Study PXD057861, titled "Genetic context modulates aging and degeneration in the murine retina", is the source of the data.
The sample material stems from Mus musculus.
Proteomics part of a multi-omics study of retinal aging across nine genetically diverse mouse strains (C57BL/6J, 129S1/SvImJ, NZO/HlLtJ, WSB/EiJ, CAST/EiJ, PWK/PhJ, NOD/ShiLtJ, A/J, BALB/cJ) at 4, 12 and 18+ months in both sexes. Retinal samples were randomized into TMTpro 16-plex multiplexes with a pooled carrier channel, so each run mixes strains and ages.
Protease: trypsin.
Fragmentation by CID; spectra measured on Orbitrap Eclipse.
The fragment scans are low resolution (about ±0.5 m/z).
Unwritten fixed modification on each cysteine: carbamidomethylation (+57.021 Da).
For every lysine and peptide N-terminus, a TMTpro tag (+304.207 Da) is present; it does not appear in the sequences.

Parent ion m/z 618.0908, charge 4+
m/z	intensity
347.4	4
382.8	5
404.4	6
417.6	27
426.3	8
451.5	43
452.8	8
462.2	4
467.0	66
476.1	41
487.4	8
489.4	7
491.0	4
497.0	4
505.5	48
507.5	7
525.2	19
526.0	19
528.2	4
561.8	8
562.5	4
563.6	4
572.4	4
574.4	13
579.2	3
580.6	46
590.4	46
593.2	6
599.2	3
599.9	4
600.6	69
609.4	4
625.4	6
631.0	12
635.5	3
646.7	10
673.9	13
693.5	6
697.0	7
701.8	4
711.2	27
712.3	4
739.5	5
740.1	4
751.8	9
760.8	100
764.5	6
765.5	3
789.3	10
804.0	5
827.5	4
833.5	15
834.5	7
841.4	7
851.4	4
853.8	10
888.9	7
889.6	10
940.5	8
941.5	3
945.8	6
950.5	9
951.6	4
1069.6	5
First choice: GLCESVVEADLVEALEK
Confidence in the match: 99%
Mods: only the fixed ones; Chemical formula: C95[13C]14H183N21[15N]4O36S; Monoisotopic mass: 2468.3329 Da; Bonds covered: 8 of 16; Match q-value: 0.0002; Organism: Mus musculus; Precursor neutral mass: 2468.334 Da; Order taken from the database: G1-C3, E4-V6, A9-V12, E13-A14
Matched peaks: {"y11^2": 760.8, "y2": 580.6, "y1": 451.5, "b6^2": 476.1, "y10^2": 711.2, "b5-18": 833.5, "b10-18^2": 673.9, "y9^2": 646.7, "b12^2": 789.3, "y13^2 or b13^2": 853.8, "y11-18^2": 751.8, "b6": 950.5, "b5-18 isotope": 834.5, "y3": 693.5, "y2-18": 562.5, "b6 isotope": 951.6, "b3": 635.5}